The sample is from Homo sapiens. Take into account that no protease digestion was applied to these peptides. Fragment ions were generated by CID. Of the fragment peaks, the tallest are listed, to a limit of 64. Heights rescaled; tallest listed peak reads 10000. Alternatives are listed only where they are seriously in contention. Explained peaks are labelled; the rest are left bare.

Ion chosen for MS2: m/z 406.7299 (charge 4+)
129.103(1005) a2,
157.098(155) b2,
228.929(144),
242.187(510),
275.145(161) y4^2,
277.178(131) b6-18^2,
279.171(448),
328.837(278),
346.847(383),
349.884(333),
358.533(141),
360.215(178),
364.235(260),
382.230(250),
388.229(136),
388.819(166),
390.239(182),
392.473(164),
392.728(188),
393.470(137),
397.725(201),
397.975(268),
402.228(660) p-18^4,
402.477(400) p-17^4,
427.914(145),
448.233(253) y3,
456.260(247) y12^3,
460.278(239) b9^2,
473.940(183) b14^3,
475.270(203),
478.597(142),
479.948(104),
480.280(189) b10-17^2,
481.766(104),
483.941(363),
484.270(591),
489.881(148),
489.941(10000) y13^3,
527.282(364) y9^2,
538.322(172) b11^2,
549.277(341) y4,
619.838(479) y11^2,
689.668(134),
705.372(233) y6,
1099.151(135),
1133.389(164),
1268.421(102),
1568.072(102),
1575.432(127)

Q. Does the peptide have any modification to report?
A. No, none.

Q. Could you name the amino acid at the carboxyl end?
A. The residue is tryptophan (W).

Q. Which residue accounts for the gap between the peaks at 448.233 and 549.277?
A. The gap equals 101.044 and corresponds to threonine (T), which has a residue mass of 101.048.

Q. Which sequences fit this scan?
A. GVTKGKGYKGVTSRW, 0.99

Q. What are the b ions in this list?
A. b2, b9, b11 and b14.

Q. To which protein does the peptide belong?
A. Large ribosomal subunit protein uL3 (RPL3, P39023), residues 221 to 235.

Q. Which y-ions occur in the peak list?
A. y3, y4, y6, y9, y11, y12 and y13.

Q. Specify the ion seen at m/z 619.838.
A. The identity of the m/z 619.838 peak is y11^2: the last 11 residues (GKGYKGVTSRW), charge 2+.